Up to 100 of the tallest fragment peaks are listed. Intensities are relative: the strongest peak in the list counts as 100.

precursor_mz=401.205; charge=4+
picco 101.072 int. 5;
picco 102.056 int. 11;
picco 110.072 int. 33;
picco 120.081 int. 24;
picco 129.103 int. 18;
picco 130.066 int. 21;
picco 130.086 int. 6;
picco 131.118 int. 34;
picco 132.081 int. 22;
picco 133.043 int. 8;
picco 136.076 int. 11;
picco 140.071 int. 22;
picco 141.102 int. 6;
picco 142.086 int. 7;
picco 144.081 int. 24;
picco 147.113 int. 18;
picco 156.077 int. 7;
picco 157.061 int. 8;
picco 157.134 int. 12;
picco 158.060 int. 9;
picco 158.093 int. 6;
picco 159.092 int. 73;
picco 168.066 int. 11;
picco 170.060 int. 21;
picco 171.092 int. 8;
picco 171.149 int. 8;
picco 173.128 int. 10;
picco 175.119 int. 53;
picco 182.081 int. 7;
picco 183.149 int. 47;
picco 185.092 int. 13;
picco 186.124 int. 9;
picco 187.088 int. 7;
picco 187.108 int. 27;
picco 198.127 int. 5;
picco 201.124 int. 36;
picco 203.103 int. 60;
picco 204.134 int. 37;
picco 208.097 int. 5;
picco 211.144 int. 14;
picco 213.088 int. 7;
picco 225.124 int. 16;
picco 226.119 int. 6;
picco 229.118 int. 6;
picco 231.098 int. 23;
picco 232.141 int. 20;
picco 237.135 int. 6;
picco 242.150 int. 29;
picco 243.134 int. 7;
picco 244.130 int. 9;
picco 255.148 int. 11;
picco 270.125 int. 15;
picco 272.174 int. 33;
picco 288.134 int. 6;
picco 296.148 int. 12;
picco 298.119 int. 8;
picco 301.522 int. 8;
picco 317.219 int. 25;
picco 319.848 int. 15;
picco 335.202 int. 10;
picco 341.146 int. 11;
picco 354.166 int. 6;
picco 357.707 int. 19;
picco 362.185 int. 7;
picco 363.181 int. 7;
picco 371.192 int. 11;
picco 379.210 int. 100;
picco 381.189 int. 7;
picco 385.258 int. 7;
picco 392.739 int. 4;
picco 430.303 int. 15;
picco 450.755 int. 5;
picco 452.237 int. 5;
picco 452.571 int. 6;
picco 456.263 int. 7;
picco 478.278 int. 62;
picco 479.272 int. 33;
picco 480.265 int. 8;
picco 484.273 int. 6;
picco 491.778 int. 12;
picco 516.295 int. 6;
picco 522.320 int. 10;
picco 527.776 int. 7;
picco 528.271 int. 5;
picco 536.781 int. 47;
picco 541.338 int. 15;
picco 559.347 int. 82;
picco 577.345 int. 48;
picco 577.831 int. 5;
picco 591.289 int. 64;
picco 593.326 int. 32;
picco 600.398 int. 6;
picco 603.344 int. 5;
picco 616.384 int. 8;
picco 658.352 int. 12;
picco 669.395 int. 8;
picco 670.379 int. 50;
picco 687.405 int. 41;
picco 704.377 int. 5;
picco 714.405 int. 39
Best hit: TEWLDGK[+58.0055]HVVFGR
Match probability: 75%
Labelled peaks: 102.06 = Imm-E; 110.07 = Imm-H; 120.08 = Imm-F; 158.09 = y1-NH3; 159.09 = Imm-W; 175.12 = y1; 203.10 = a2; 213.09 = b2-H2O; 231.10 = b2; 232.14 = y2; 319.85 = y8+++; 357.71 = y6++; 362.19 = y3-NH3; 379.21 = y3; 381.19 = int. GK[+58.0055]H; 450.76 = y7++; 478.28 = y4; 479.27 = y8++; 527.78 = y9-H2O++; 528.27 = y9-NH3++; 536.78 = y9++; 577.35 = y5; 593.33 = y10++; 714.41 = y6

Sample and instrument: Automated in-StageTip (PreOmics iST) lysis, reduction and alkylation at 95 °C, trypsin/LysC digestion; eukaryotic peptides fractionated into 8 high-pH reversed-phase fractions; nanoLC on uPAC micropillar columns, label-free DDA on Q Exactive HF-X. Experimental condition: organism: Gallus gallus; fraction: high-pH fraction 7. Proteolysis was carried out with trypsin. The fragmentation method was HCD.